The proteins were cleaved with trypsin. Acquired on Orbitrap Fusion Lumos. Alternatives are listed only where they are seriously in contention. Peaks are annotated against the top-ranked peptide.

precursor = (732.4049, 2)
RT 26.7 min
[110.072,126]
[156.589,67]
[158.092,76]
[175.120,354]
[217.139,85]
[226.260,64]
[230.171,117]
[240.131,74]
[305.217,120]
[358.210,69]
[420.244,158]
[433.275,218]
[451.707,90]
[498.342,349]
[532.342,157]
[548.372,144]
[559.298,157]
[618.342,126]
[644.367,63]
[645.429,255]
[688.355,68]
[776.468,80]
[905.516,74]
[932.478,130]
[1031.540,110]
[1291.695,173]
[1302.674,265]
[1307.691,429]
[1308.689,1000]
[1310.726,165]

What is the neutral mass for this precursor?
Computed: 1462.795 Da. Method: (m/z − 1.00728) × 2.

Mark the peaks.
175.120 y(1) +R; 559.298 y(4) +QQQ; 932.478 y(7) +LME; 1031.540 y(8) +V; 433.275 b(1) +(tmtpro)-Q; 532.342 b(2) +V; 645.429 b(3) +L; 776.468 b(4) +M; 905.516 b(5) +E; 158.092 y(1)-17; 305.217 whole tag

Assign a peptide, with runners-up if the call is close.
1. (tmtpro)-QVLMEQQQR | confident

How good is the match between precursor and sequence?
The calculated m/z equals 732.4016; accordingly, the error equals +4.5 ppm.

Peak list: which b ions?
b1, b2, b3, b4 and b5.

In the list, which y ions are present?
y1, y4, y7 and y8.